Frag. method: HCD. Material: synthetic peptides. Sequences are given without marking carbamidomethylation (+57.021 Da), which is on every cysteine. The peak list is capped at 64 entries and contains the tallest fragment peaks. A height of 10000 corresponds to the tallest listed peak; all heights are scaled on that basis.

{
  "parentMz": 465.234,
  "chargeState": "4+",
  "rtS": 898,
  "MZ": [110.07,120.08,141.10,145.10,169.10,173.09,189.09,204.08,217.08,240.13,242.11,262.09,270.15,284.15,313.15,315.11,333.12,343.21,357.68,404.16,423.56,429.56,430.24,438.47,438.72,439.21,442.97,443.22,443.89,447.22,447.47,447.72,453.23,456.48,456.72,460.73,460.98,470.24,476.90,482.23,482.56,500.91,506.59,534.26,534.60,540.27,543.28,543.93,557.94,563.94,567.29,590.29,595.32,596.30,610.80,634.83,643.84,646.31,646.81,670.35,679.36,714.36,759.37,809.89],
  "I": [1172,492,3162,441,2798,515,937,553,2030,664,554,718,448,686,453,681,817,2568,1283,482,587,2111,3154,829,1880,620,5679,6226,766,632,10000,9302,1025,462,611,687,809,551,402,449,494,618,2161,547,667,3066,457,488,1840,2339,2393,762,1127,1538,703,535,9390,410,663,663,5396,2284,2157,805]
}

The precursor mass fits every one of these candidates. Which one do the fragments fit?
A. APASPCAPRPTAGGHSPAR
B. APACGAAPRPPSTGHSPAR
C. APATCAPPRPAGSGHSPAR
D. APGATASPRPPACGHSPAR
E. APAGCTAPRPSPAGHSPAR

C

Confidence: near certain
Assignments:
* 447.47 = y18(4+)
* 643.84 = y13(2+)
* 447.72 = y18(4+)+i
* 679.36 = y14(2+)
* 141.10 = a2
* 430.24 = y4
* 540.27 = y16(3+)
* 169.10 = b2
* 343.21 = y3
* 563.94 = y17(3+)
* 506.59 = y15(3+)
* 759.37 = y15(2+)
* 429.56 = y13(3+)
* 596.30 = y18(3+)
* 110.07 = immonium H
* 595.32 = y12(2+)
* 333.12 = int(ATC)
* 460.98 = precursor-17(4+)
* 809.89 = y16(2+)
* 262.09 = int(TC)
* 460.73 = precursor-18(4+)
* 284.15 = y5(2+)
* 315.11 = int(ATC-18)
* 240.13 = b3
* 670.35 = y14-18(2+)
* 634.83 = y13-18(2+)
* 173.09 = int(AT)
* 404.16 = int(ATCA)
* 313.15 = int(PAGS)
* 270.15 = int(PAT)
* 145.10 = int(AT-28)
* 646.31 = b14(2+)
* 476.90 = b15(3+)